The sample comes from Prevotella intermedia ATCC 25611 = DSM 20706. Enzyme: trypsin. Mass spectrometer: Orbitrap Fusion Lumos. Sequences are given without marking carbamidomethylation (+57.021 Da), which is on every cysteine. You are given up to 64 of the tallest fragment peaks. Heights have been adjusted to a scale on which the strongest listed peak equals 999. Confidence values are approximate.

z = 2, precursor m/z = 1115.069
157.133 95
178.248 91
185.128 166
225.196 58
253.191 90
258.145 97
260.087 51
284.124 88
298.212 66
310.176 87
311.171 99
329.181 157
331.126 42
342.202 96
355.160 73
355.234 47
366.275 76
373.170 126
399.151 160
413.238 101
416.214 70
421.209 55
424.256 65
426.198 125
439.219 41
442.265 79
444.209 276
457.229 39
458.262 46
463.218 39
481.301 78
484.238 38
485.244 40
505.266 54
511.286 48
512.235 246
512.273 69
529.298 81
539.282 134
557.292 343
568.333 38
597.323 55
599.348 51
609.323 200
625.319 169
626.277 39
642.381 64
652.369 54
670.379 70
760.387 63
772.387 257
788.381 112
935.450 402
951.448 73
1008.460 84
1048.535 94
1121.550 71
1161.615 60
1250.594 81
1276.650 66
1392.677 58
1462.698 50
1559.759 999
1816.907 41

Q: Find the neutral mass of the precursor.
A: It comes to 2228.123 Da, via (m/z − 1.00728) × 2.

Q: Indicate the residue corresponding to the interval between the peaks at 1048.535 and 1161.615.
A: The difference is 113.080, which corresponds to leucine or isoleucine (L/I), residue mass 113.084.

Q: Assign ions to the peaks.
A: 310.18 = y2; 439.22 = y3; 609.32 = y5; 772.39 = y6; 935.45 = y7; 1048.54 = y8; 1161.62 = y9; 1276.65 = y10; 1462.70 = y12; 1559.76 = y13; 1816.91 = y16; 185.13 = b2; 298.21 = b3; 413.24 = b4; 557.29 = b6; 670.38 = b7; 421.21 = y3-H2O; 539.28 = b6-H2O; 652.37 = b7-H2O; 157.13 = a2; 529.30 = a6; 642.38 = a7; 258.15 = int(SGI); 260.09 = int(DSG); 284.12 = int(PAD); 342.20 = int(LLD); 373.17 = int(LDSG); 399.15 = int(PADD); 457.23 = int(DDLI); 463.22 = int(YGLE); 505.27 = int(DLIY); 512.24 = int(PADDL); 625.32 = int(PADDLI)

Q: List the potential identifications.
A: ALLDSGIPADDLIYYGLEYK (99%)